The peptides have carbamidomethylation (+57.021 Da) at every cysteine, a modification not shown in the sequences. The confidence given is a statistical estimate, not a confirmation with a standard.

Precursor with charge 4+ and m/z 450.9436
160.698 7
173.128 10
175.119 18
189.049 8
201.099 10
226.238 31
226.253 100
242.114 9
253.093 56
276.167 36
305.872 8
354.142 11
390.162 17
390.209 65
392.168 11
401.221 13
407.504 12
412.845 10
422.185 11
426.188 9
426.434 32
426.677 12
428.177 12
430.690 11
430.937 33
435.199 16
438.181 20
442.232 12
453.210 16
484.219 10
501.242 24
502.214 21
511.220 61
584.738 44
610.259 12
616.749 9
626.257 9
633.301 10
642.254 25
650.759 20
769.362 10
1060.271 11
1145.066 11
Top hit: DHTVSATHGDM(ox)DQNTR (0.99)
PTMs: oxidation on M11
Intensity explained: 48%
Backbone bonds with an ion: 10 of 15
Residues the ladder does not order: S5-D10
Ions assigned: 390.209: y(3)+ | 511.220: b(10)++ | 253.093: b(2)+ | 584.738: b(11)++ | 276.167: y(2)+ | 642.254: b(12)++ | 501.242: y(4)-NH3+ | 502.214: b(10)-H2O++ | 175.119: y(1)+ | 390.162: b(11)+++ | 453.210: b(4)+ | 435.199: b(4)-H2O+ | 422.185: y(15)++++ | 354.142: b(3)+ | 633.301: y(5)+

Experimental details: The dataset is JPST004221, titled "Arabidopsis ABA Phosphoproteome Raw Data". The sample was obtained from Arabidopsis thaliana. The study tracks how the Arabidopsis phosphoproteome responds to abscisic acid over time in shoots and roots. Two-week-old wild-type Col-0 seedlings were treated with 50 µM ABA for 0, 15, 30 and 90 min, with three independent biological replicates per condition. Conditions of this sample: strain: Col-0; genotype: wild type; material: root; treatment: abscisic acid (ABA); dose: 50 µM; time: 0 min; extract: phosphopeptide enrichment (HAMMOC). Protease for the digest: trypsin. Spectra were recorded on Q Exactive using HCD fragmentation.